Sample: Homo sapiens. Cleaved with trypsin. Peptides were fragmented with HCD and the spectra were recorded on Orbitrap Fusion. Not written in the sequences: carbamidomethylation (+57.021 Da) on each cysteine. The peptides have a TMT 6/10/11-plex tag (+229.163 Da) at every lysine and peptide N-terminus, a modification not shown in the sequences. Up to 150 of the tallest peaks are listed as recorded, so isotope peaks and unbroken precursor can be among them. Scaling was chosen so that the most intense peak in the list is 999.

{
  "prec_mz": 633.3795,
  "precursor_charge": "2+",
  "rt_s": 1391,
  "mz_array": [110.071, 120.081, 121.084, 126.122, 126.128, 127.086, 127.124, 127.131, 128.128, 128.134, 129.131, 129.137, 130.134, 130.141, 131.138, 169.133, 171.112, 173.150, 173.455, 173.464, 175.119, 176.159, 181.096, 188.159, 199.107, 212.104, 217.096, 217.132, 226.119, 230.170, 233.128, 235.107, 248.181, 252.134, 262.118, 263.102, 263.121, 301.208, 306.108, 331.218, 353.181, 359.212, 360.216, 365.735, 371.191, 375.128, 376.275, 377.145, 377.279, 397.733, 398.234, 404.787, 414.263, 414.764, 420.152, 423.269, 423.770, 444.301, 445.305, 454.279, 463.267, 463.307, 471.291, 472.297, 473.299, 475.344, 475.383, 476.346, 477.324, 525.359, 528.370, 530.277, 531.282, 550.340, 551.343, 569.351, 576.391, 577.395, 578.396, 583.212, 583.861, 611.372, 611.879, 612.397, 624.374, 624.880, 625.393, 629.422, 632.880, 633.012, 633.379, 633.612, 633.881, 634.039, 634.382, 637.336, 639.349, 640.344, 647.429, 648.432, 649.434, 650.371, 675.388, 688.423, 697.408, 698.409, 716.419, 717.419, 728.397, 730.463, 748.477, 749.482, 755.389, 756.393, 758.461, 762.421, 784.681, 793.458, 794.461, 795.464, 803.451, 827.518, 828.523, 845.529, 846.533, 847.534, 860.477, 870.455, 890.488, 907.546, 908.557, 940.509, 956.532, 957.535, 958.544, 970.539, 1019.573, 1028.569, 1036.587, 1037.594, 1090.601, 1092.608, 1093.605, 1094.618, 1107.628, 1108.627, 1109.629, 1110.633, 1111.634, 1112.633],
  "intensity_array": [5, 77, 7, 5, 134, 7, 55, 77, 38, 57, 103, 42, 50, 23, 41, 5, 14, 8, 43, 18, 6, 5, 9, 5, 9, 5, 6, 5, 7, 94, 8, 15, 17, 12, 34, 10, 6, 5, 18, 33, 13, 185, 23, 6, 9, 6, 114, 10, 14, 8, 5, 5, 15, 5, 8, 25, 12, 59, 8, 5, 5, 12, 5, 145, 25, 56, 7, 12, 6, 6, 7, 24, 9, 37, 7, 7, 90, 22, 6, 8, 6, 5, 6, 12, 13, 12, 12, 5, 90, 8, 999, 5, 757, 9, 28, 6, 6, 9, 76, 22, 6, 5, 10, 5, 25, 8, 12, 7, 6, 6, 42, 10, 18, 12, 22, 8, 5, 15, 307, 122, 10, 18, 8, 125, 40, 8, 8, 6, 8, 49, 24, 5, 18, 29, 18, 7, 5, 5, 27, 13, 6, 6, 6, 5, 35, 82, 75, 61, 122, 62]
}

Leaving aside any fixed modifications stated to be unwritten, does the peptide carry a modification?
No modifications to list.

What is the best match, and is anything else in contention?
EIPFSSK
Probability correct: 98%

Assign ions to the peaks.
120.081: immonium F
121.084: immonium F M+1
126.122: tag reporter
126.128: tag reporter
127.124: tag reporter
127.131: tag reporter
128.128: tag reporter
128.134: tag reporter
129.131: tag reporter
129.137: tag reporter
130.134: tag reporter
130.141: tag reporter
131.138: tag reporter
217.096: FS-H2O internal
230.170: tag ion
235.107: FS internal
331.218: a1
359.212: b1
360.216: b1 M+1
376.275: y1
377.279: y1 M+1
397.733: y5++
398.234: y5++ M+1
444.301: a2
445.305: a2 M+1
454.279: y6++
463.307: y2
472.297: b2
473.299: b2 M+1
550.340: y3
551.343: y3 M+1
569.351: b3
624.374: precursor-H2O++
624.880: precursor-H2O++ M+1
633.379: precursor++
633.881: precursor++ M+1
634.382: precursor++ M+2
688.423: a4
697.408: y4
698.409: y4 M+1
716.419: b4
717.419: b4 M+1
794.461: y5
795.464: y5 M+1
803.451: b5
890.488: b6
907.546: y6

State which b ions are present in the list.
b1, b2, b3, b4, b5 and b6.

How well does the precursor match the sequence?
Calculation gives m/z 633.3789, hence an error of +0.9 ppm.

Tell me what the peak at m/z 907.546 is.
The identity of the m/z 907.546 peak is y6: the last 6 residues (IPFSSK), charge 1+.